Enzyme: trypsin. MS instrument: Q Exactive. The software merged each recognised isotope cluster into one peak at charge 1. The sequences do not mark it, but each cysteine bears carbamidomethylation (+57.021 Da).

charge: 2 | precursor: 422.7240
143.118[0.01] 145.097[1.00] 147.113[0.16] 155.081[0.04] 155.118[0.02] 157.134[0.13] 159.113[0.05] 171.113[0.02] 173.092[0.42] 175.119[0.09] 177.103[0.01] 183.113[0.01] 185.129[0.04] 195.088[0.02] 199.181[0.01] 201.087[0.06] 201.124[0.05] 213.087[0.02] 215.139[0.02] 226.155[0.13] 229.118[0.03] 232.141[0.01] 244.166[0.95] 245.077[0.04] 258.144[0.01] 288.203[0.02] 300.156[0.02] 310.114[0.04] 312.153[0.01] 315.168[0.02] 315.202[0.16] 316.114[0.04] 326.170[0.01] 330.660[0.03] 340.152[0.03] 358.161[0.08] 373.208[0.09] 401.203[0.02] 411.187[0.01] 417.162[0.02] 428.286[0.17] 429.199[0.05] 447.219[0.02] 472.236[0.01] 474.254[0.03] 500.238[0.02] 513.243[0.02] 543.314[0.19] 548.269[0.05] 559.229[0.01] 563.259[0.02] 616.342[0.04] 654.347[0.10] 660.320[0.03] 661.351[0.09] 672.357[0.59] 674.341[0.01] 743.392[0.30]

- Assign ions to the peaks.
  147.11 -> y1+, 244.17 -> y2+, 315.20 -> y3+, 428.29 -> y4+, 543.31 -> y5+, 672.36 -> y6+, 743.39 -> y7+, 173.09 -> b2+, 417.16 -> b4+, 226.16 -> y2-H2O+, 654.35 -> y6-H2O+, 155.08 -> b2-H2O+, 145.10 -> a2+, 157.13 -> int. LA-CO, 185.13 -> int. LA, 201.09 -> int. AE, 201.12 -> int. DL-CO, 229.12 -> int. DL, 245.08 -> int. ED, 300.16 -> int. DLA, 316.11 -> int. AED, 340.15 -> int. EDL-H2O, 358.16 -> int. EDL, 429.20 -> int. AEDL

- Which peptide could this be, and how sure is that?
  TAEDLAPK 0.99

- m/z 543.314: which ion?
  The identity of the m/z 543.314 peak is y5+: the last 5 residues (DLAPK), charge 1+.